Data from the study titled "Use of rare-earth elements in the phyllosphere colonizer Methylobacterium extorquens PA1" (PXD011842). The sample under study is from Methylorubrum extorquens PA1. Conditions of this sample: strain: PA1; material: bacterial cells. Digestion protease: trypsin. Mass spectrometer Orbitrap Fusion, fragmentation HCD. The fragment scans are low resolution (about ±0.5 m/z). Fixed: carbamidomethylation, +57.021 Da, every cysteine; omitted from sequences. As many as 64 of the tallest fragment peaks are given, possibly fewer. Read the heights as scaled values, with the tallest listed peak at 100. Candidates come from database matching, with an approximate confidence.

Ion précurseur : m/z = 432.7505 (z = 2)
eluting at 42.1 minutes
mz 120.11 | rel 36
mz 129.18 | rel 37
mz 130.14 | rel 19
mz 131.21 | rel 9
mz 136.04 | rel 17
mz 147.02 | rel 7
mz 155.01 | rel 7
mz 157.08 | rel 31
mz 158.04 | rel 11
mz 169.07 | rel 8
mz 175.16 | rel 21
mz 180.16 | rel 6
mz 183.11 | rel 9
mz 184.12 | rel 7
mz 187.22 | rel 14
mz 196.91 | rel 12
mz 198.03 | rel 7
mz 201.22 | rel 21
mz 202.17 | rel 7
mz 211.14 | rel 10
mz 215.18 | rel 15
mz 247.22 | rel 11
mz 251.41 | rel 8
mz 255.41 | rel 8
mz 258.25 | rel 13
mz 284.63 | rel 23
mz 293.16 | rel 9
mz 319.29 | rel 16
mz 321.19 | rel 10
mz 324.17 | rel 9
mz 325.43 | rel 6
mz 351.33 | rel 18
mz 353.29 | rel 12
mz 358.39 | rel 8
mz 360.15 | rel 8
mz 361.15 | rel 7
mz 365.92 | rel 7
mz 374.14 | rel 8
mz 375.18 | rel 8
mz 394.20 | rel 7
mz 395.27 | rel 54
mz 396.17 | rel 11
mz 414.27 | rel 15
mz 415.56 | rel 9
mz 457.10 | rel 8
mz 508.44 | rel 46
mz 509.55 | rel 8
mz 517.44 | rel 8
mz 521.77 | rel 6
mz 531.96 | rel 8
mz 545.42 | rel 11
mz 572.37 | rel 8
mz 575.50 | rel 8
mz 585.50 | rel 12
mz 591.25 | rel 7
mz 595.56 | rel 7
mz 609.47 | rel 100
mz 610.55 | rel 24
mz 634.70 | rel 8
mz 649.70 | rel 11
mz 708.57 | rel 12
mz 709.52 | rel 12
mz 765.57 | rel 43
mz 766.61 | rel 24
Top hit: VGVTLGYR (prob. 0.99)
Modifications: none
Theoretical neutral mass: 863.4865 Da
Precursor mass error: -0.1 ppm
Cleavages seen: 6 of 7
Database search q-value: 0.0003
Precursor neutral mass: 863.486 Da
Stretches of unproven order: G6-Y7
Assigned peaks: 129.18 a2 | 136.04 Y immonium | 157.08 b2 | 175.16 y1 | 395.27 y3 | 396.17 y3 M+1 | 508.44 y4 | 609.47 y5 | 610.55 y5 M+1 | 708.57 y6 | 765.57 y7 | 766.61 y7 M+1